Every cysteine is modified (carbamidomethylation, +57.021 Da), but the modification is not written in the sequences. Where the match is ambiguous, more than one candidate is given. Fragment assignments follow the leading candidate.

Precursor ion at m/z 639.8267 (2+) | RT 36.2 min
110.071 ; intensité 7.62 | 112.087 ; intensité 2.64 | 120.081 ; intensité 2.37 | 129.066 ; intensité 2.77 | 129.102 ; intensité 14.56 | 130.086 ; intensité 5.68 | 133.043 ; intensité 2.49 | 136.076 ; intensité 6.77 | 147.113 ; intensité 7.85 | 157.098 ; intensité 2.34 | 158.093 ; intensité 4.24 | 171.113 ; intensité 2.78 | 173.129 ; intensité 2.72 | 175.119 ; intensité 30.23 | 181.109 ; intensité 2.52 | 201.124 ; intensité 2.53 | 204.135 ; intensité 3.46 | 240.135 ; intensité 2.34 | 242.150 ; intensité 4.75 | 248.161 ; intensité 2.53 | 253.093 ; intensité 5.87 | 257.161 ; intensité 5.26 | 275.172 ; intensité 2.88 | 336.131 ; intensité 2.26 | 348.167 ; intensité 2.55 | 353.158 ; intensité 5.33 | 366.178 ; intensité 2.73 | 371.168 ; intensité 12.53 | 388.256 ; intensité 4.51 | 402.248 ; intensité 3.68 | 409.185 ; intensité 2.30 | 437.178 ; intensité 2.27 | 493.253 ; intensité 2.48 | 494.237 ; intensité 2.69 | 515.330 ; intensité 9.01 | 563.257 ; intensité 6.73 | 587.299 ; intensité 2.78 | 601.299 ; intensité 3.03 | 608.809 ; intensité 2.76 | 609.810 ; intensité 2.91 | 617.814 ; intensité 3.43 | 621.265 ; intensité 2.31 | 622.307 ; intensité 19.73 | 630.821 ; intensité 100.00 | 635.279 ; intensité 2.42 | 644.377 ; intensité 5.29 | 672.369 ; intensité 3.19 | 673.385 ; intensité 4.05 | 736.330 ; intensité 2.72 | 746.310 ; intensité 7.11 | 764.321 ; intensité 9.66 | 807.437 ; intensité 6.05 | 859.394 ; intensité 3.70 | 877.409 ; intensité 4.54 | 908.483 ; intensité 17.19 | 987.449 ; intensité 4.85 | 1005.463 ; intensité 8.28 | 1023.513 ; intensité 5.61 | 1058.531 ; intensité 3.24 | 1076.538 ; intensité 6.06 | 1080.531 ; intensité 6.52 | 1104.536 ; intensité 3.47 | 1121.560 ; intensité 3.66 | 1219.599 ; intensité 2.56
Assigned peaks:
175.119 → y1 +R
402.248 → y3 +QV
515.330 → y4 +L
644.377 → y5 +E
807.437 → y6 +Y
908.483 → y7 +T
1023.513 → y8 +D
1080.531 → y9 +G
371.168 → b3 +[+42.0106]-RGD
635.279 → b5 +TY
764.321 → b6 +E
877.409 → b7 +L
1005.463 → b8 +Q
1104.536 → b9 +V
158.093 → y1-NH3
257.161 → y2-NH3
353.158 → b3-H2O
746.310 → b6-H2O
859.394 → b7-H2O
987.449 → b8-H2O
736.330 → a6
1076.538 → a9
630.821 → p-H2O++
242.150 → internal LQ
112.087 → imm. R-NH3
136.076 → imm. Y
Best hit: [+42.0106]-RGDTYELQVR, probability 99%
Precursor error: +1.9 ppm
Intensity explained: 64%
Bonds covered: 9 of 9
Protein match: Dolichyl-diphosphooligosaccharide--protein glycosyltransferase subunit MAGT1 (MAGT1, Q9H0U3)
Residues: 150-159
Protein's organism: Homo sapiens
Measured neutral mass: 1277.639 Da

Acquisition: The sample under study is from Homo sapiens. Digested with trypsin. Tandem mass spectra were obtained by HCD.